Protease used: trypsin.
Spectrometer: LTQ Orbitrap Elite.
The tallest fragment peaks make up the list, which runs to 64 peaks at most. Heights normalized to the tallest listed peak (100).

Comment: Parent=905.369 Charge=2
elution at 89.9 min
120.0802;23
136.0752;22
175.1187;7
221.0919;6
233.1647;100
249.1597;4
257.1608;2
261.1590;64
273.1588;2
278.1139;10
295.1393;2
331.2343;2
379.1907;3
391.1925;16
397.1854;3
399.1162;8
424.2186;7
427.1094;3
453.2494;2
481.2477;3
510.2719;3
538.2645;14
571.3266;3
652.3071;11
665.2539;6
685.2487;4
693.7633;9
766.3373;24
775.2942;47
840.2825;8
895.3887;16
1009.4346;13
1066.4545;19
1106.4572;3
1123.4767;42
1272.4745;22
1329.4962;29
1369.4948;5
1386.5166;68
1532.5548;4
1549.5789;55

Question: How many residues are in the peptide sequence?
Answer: The peptide is 16 residues long.

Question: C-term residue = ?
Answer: R, that is, arginine.

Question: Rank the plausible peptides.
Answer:
* FIYGGC(+45.99)GGNENNFESR [0.99]

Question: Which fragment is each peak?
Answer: 120.0802 is imm F, 136.0752 is imm Y, 175.1187 is y1+, 221.0919 is int(YG), 233.1647 is a2+, 261.1590 is b2+, 278.1139 is int(YGG), 391.1925 is y3+, 424.2186 is b3+, 427.1094 is int(YGGC(+45.99)), 453.2494 is a4+, 481.2477 is b4+, 510.2719 is a5+, 538.2645 is b5+, 652.3071 is y5+, 665.2539 is y12++, 685.2487 is y13-NH3++, 693.7633 is y13++, 775.2942 is y14++, 895.3887 is y7+, 1009.4346 is y8+, 1066.4545 is y9+, 1106.4572 is y10-NH3+, 1123.4767 is y10+, 1272.4745 is b12+, 1329.4962 is y12+, 1369.4948 is y13-NH3+, 1386.5166 is y13+, 1532.5548 is y14-NH3+, 1549.5789 is y14+

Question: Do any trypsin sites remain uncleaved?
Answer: None.

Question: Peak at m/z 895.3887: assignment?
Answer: Assignment for m/z 895.3887: y7+, i.e. the last 7 residues (ENNFESR), charge 1+.

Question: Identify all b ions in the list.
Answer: b2, b3, b4, b5 and b12.

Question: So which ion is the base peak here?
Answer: The ion a2+ accounts for m/z 233.1647: the first 2 residues (FI), charge 1+, minus CO.